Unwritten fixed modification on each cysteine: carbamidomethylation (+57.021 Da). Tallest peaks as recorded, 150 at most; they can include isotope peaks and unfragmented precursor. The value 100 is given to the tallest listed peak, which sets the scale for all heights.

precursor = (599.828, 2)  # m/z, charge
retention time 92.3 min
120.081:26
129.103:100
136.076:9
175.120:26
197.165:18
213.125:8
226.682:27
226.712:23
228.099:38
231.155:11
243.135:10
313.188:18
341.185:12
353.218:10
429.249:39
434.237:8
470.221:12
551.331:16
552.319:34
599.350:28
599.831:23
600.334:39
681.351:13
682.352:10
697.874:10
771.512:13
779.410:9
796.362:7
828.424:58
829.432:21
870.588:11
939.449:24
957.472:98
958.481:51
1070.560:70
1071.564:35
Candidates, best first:
  KLEFETYLR, 0.99
Calculated monoisotopic mass: 1197.6394 Da
Intensity explained: 53%
Bond coverage: 6 of 8
Cleavage: one end was not made by the enzyme
Fragment matches: y7 = 957.472, y8 = 1070.560, y6 = 828.424, y7 isotope = 958.481, y8 isotope = 1071.564, y4 = 552.319, y1 = 175.120, immonium F = 120.081, precursor 2+ = 599.831, y6 isotope = 829.432, y5 = 681.351, y5 2+ = 341.185, LE internal = 243.135, y5 isotope = 682.352, b3-H2O = 353.218, immonium Y = 136.076, y3-NH3 = 434.237

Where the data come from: Sampled organism(s): Homo sapiens. Experimental condition: strain: HEK293T; material: nuclear extract; extract: pull-down with biotinylated G4-containing core promoter DNA; treatment: vehicle (DMSO). Proteins were digested with trypsin. The spectra come from Orbitrap Exploris 480, and fragmentation was by HCD.